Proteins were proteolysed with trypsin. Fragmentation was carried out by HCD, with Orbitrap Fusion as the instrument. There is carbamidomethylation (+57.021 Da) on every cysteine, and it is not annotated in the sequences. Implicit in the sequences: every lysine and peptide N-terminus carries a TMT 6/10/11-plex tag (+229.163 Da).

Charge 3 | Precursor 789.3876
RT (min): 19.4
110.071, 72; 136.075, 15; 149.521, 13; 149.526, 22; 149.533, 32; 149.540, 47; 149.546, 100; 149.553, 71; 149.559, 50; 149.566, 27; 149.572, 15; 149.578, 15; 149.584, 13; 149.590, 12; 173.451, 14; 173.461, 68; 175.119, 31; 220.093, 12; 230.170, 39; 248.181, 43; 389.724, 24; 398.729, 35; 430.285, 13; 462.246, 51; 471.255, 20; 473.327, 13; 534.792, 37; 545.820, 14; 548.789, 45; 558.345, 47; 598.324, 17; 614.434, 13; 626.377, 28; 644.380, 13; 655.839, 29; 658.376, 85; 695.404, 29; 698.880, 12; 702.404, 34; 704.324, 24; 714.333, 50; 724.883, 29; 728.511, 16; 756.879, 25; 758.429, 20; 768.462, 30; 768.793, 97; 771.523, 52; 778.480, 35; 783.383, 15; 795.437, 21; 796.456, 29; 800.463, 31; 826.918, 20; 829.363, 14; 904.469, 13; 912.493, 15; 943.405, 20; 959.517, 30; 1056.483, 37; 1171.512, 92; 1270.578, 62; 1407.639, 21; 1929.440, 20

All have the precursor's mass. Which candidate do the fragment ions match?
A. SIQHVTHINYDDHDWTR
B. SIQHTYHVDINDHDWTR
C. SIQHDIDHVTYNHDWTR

SIQHTYHVDINDHDWTR, labeled B.

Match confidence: 0.99
Marked peaks: 1171.512 is y9; 110.071 is imm H; 1270.578 is y10; 462.246 is y3; 714.333 is y5; 558.345 is b3; 548.789 is b7++; 230.170 is intact tag; 1056.483 is y8; 398.729 is b5++; 175.119 is y1; 959.517 is b6; 695.404 is b4; 796.456 is b5; 655.839 is b9++; 389.724 is b5-H2O++; 704.324 is y11++; 1407.639 is y11; 943.405 is y7; 826.918 is b12++; 471.255 is b6-H2O++; 598.324 is b8++; 783.383 is p-H2O+++; 136.075 is imm Y; 829.363 is y6; 430.285 is b2